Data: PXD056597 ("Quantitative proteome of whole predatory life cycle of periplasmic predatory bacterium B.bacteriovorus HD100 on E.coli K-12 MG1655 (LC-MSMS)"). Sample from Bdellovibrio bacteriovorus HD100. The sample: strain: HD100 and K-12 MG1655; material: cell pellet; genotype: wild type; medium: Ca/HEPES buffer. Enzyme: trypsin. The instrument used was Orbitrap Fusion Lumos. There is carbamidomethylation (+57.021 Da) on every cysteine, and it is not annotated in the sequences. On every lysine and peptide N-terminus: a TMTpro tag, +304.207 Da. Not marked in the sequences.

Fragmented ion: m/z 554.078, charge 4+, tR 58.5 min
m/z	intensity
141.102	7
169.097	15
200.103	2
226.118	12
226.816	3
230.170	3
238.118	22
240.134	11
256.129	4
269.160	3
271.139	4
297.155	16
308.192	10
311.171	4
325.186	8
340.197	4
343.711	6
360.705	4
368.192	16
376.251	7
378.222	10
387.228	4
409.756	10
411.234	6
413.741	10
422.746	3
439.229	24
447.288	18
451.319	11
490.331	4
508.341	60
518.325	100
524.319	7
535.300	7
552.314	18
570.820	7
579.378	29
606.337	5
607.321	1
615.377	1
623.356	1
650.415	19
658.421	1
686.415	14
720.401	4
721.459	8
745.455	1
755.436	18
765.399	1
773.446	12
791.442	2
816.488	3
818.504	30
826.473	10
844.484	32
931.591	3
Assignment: AAAPASAPAGAAALPAAAGK
Confidence in the match: confident
Molecular formula: C86[13C]14H167N23[15N]4O28
Monoisotopic mass: 2212.2825 Da
Explained intensity: 81%
Bond coverage: 14 of 19
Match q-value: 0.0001
Protein: Dihydrolipoyllysine-residue succinyltransferase component of 2-oxoglutarate dehydrogenase complex (sucB, Q6MJP1)
Organism: Bdellovibrio bacteriovorus
Residues the ladder does not order: P8-A13
Fragment assignments:
141.102: int(AP-28)
169.097: int(AP)
200.103: int(AGA)
226.118: int(PAG)
238.118: int(PAS-18)
240.134: int(AAP)
256.129: int(PAS)
271.139: int(AGAA)
297.155: int(APAG)
311.171: int(AAPA)
368.192: int(PAGAA)
376.251: b1
409.756: y6(2+)
439.229: int(PAGAAA)
447.288: b2
451.319: y1
490.331: a3
508.341: y2
518.325: b3
579.378: y3
615.377: b4
650.415: y4
658.421: a5
686.415: b5
721.459: y5
745.455: a6
755.436: b6-18
773.446: b6
791.442: y16-17(2+)
816.488: a7
818.504: y6
826.473: b7-18
844.484: b7
931.591: y7